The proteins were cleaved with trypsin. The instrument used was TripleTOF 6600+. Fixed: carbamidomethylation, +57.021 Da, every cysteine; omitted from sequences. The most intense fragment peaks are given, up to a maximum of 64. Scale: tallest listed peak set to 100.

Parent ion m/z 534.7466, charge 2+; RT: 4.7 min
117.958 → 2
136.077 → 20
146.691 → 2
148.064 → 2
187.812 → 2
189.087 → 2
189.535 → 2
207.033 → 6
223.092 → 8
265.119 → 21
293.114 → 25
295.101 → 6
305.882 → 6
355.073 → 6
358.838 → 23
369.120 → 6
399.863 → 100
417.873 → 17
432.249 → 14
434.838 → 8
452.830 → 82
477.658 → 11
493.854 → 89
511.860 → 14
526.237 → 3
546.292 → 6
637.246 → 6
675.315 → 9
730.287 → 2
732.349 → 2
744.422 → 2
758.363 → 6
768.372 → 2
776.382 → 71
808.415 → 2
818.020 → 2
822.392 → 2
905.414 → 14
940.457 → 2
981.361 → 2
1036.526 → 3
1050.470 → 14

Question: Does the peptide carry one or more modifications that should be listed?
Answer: No reportable modification.

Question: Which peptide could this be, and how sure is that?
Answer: YETENPSTK
Match confidence: 98%

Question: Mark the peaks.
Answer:
432.249  y4
546.292  y5
776.382  y7
905.414  y8
293.114  b2
637.246  b5
758.363  y7-H2O
265.119  a2
526.237  parent-NH3^2
136.077  imm. Y

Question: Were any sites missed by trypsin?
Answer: Missed cleavages: none.

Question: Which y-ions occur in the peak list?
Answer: y4, y5, y7 and y8.

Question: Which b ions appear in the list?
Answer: b2 and b5.

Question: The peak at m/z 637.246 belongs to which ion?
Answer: That peak, m/z 637.246, is b5: the first 5 residues (YETEN), charge 1+.